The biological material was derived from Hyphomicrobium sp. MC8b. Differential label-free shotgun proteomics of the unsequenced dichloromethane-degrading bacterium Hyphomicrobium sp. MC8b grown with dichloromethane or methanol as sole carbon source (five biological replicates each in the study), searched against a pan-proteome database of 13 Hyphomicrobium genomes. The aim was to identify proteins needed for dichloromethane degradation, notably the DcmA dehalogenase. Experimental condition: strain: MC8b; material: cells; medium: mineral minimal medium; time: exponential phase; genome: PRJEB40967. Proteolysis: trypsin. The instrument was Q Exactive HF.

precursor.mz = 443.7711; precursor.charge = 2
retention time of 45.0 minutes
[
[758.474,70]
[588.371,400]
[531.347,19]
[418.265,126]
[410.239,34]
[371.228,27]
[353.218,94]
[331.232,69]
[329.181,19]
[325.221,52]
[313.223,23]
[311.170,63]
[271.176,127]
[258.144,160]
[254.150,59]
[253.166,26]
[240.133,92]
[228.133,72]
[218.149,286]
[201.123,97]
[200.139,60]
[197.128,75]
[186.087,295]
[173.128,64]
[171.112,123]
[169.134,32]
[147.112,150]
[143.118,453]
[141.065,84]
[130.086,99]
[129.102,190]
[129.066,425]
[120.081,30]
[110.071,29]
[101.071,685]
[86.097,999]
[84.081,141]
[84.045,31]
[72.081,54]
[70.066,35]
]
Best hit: GAGLGLSIAK (99%)
Modified residues: none; Calculated monoisotopic mass: 885.5284 Da; Precursor error: -0.8 ppm; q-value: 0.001; Protein match: histidine kinase (SAMN04488557_0402, A0A1I7MV43); Neutral mass: 885.528 Da
Labelled peaks: {"84.081": "Imm-K-NH3", "86.097": "Imm-L/I", "101.071": "a2", "129.066": "b2", "129.102": "y1-H2O", "130.086": "y1-NH3", "143.118": "int GL-CO", "147.112": "y1", "171.112": "int GL", "186.087": "b3", "200.139": "y2-H2O", "201.123": "y2-NH3", "218.149": "y2", "228.133": "int GLG", "240.133": "int GLS-H2O", "258.144": "int GLS", "313.223": "y3-H2O", "331.232": "y3", "371.228": "y8-NH3^2+", "418.265": "y4", "531.347": "y5", "588.371": "y6", "758.474": "y8"}